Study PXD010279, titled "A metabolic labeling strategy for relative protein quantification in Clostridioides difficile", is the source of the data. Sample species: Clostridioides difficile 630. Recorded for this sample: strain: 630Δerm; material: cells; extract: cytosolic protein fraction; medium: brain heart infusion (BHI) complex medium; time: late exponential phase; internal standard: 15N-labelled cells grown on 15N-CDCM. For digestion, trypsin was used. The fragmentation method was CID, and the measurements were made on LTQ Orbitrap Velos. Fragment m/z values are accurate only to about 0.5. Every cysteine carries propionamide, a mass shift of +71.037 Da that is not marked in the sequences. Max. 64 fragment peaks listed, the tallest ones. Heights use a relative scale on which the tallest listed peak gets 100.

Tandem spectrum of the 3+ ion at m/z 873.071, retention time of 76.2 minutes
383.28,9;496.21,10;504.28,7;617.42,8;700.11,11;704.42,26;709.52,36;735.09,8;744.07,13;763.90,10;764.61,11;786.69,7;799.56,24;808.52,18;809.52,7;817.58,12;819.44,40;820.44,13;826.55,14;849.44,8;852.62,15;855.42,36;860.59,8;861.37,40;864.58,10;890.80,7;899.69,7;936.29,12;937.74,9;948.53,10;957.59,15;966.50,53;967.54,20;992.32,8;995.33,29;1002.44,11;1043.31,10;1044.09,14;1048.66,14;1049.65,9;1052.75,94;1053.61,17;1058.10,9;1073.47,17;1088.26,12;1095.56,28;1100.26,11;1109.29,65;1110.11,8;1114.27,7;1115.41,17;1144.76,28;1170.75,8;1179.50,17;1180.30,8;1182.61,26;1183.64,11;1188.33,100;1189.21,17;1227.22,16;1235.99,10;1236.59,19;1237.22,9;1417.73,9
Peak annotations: 504.28 = y4 | 617.42 = y5 +L | 704.42 = y6 +S | 819.44 = y7 +D | 966.50 = y8 +F | 1095.56 = y9 +E | 1182.61 = y10 +S | 700.11 = y12^2+ +DT | 763.90 = y13^2+ +K | 799.56 = y14^2+ +A | 937.74 = y16^2+ +EF | 995.33 = y17^2+ +D | 1052.75 = y18^2+ +D | 1109.29 = y19^2+ +L | 1144.76 = y20^2+ +A | 1188.33 = y21^2+ +S | 826.55 = b15^2+ | 957.59 = b17^2+ +FD | 1179.50 = b21^2+ | 383.28 = b4-H2O | 496.21 = b5-H2O | 855.42 = b8-H2O | 1002.44 = b9-H2O | 1073.47 = b10-H2O | 709.52 = b13-H2O^2+ | 817.58 = b15-H2O^2+ | 890.80 = b16-H2O^2+ | 1048.66 = b19-H2O^2+ | 1170.75 = b21-H2O^2+ | 1227.22 = b22-H2O^2+ | 948.53 = y8-H2O or b17-H2O^2+ | 820.44 = y7 13C | 967.54 = y8 13C | 1183.64 = y10 13C
Candidate: ELSALDDEFAKDTSEFDSLDELK (confident)
Chemical formula: C113H173N25O46 | Calculated monoisotopic mass: 2616.1967 Da | Observed mass: 2616.191 Da | Order not shown by the fragments: E1-L2, E8-F9, D12-T13, D20-E21, L22-K23